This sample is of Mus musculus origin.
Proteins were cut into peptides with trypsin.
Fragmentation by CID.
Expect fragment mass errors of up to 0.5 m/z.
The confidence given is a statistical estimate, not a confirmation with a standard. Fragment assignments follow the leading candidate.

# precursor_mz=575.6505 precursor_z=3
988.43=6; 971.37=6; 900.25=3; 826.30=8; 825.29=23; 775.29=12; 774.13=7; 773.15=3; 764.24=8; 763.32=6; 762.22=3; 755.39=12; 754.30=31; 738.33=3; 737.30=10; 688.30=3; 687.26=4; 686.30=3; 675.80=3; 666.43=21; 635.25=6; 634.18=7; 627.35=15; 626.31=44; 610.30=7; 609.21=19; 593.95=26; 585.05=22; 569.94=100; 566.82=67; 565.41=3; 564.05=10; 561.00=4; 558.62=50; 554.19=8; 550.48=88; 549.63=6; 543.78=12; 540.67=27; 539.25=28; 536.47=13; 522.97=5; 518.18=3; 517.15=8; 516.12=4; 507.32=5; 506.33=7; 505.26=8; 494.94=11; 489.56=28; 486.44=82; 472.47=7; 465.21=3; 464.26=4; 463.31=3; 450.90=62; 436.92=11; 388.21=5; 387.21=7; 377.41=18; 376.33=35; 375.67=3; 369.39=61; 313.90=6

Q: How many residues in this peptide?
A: Length: 10 residues.

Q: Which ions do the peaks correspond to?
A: 369.39 b4^2, 376.33 y1, 450.90 b5^2, 486.44 b6^2, 494.94 y6^2, 539.25 y2, 550.48 b7^2, 558.62 y7^2, 569.94 precursor-H2O^3, 593.95 b8^2, 609.21 b3 or y3-NH3, 626.31 y3, 666.43 b9-H2O^2, 737.30 b4, 738.33 b4+i, 754.30 y4, 755.39 y4+i, 825.29 y5, 826.30 y5+i, 988.43 y6

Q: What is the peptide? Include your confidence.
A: [+229.1629]-LEHQYAQSYK[+229.1629], 0.99

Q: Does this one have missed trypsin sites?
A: Zero missed sites.

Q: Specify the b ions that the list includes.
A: b4, b5, b6, b7 and b8.

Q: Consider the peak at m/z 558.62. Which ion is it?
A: The ion observed at m/z 558.62 is y7^2. It represents the last 7 residues (QYAQSYK), charge 2+.